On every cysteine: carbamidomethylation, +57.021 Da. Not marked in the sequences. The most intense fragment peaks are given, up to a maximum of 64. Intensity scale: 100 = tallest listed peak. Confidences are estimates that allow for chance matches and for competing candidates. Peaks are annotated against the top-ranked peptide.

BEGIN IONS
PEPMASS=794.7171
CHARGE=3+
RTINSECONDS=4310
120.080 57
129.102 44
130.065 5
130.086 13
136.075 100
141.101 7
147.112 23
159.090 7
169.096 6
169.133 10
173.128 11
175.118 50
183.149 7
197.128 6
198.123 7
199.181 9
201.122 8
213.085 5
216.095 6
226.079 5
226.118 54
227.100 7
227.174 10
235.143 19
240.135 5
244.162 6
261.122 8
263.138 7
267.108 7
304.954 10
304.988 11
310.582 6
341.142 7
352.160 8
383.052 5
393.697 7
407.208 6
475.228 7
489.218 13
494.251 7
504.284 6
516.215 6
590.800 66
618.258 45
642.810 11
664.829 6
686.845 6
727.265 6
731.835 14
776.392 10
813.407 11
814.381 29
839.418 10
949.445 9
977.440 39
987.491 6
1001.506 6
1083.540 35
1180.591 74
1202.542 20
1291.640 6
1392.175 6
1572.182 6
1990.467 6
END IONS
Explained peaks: immonium F 120.08; immonium Y 136.08; PV-CO internal 169.13; LS-CO internal 173.13; y1 175.12; PV internal 197.13; PQ-CO internal 198.12; LS internal 201.12; PQ internal 226.12; EP internal 227.10; VY-CO internal 235.14; YP internal 261.12; VY internal 263.14; HE internal 267.11; b3 352.16; b4 489.22; y10++ 590.80; b5 618.26; b7 814.38; y7 839.42; a8 949.45; b8 977.44; y9 1083.54; y10 1180.59; b10 1202.54
Best candidate: DVHHEPVYPQPPFTFSELSR, 0.99
Calculated monoisotopic mass: 2381.1440 Da
Precursor mass error: -6.1 ppm
Protein match: DNA polymerase alpha subunit B (Pola2, P33611)
Residues: 428-447
Order not shown by the fragments: D1-H3, P6-V7, P9-Q10, P12-F13, T14-S19

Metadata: The specimen is from Mus musculus. The sample: material: male germ cells; fraction: fraction 2. Digestion of the proteins employed trypsin. Fragmentation: HCD; instrument: Q Exactive HF.